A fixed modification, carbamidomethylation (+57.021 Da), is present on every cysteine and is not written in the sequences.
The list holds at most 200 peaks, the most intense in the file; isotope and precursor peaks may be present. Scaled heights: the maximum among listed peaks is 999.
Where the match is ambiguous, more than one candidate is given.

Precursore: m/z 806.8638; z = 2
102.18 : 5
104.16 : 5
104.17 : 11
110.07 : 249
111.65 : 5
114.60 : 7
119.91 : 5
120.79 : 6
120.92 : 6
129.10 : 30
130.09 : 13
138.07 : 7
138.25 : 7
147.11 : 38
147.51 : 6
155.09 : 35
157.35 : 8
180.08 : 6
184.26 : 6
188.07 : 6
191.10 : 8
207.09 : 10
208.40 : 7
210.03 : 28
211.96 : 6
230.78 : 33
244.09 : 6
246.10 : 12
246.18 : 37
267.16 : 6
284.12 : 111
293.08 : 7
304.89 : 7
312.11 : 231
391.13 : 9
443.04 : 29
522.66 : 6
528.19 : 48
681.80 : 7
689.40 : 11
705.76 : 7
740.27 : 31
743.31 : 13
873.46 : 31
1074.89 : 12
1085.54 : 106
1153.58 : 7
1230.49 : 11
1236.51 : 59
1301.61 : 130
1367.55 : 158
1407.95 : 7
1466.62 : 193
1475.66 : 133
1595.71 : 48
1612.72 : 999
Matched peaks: 147.11 -> y1 +K, 246.18 -> y2 +V, 873.46 -> y7, 1085.54 -> y9 +PD, 1475.66 -> y12 +CTE, 528.19 -> b4, 740.27 -> b6 +PD, 1236.51 -> b10, 1367.55 -> b11 +M, 1466.62 -> b12 +V, 129.10 -> y1-18, 130.09 -> y1-17, 1612.72 -> precursor, 391.13 -> int(CTE), 110.07 -> Imm-H
ID: HCTEPDRPNEMVK (very strong)
PTMs: only the fixed ones
Chemical formula: C65H105N21O23S2
Mass error: -0.2 ppm
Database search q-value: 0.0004
Precursor neutral mass: 1611.713 Da
Order not shown by the fragments: C2-E4, P5-D6, R7-E10

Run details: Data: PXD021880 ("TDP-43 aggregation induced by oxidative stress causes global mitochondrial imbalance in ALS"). The sample under study is from Mus musculus. The sample was digested using trypsin. What were the spectra measured on? Q Exactive HF. Fragment m/z values are singly charged equivalents where a charge could be assigned, and as recorded otherwise.